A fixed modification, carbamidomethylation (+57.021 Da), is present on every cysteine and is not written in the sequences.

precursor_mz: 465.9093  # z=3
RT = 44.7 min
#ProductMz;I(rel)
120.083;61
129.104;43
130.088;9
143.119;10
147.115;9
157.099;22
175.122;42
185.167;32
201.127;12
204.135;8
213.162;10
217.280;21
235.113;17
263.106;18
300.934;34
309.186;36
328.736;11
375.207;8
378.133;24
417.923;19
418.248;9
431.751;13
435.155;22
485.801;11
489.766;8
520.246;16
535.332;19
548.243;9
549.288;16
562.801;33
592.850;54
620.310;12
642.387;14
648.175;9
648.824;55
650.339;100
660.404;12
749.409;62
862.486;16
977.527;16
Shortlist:
1) VGDFDLVTMKDR (confident, 99%)
Elemental formula: C60H98N16O20S
Theoretical neutral mass: 1394.6864 Da
Precursor error: +14.1 ppm
Share of listed intensity explained: 68%
Observed mass: 1394.706 Da
Residues whose order the peaks leave open: K10-D11
Matched peaks: imm. F = 120.083 | a2 = 129.104 | b2 = 157.099 | y1 = 175.122 | int(LV-CO) = 185.167 | int(VT) = 201.127 | int(LV) = 213.162 | int(DF-CO) = 235.113 | int(DF) = 263.106 | y6++ = 375.207 | int(DFD) = 378.133 | y3 = 418.248 | y7++ = 431.751 | int(GDFD) = 435.155 | y4 = 549.288 | y9++ = 562.801 | y10++ = 620.310 | y11++ = 648.824 | y5 = 650.339 | y6 = 749.409 | y7 = 862.486 | y8 = 977.527

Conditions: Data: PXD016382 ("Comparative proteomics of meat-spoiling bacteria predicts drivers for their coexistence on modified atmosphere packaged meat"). For digestion, trypsin was used. The peptide ions were fragmented by HCD; the mass spectrometer was Q Exactive HF-X.